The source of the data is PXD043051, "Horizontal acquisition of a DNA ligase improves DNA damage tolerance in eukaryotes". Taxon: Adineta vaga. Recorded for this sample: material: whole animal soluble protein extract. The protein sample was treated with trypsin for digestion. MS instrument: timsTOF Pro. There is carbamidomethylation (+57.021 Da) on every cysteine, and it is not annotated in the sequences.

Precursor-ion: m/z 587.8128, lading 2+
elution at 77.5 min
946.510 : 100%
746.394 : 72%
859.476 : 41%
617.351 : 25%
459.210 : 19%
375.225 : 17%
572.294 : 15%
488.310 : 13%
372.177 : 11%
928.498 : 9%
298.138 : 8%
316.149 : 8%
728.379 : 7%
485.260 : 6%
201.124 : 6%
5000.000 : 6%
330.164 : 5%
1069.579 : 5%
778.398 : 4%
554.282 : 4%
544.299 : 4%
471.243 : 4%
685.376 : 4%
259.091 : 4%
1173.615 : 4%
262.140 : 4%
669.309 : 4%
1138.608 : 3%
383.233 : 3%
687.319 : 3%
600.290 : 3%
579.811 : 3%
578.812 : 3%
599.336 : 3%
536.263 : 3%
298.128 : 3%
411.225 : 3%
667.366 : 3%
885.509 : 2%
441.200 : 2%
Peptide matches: {"DLSLEEILDK": 0.99}
Molecular formula: C51H87N11O20
Error: -1.6 ppm
Intensity explained: 84%
Cleavages seen: 7 of 9
Precursor neutral mass: 1173.611 Da
Residues the ladder does not order: D1-L2, D9-K10
Annotation:
201.12,a2
259.09,EE internal
262.14,y2
298.14,b3-18
316.15,b3
330.16,SLE internal
372.18,LEE internal
375.23,y3
411.23,b4-18
459.21,SLEE internal
471.24,EILD internal
485.26,LEEI internal
488.31,y4
578.81,parent-18^2
599.34,y5-18
617.35,y5
669.31,b6-18
687.32,b6
728.38,y6-18
746.39,y6
859.48,y7
928.50,y8-18
946.51,y8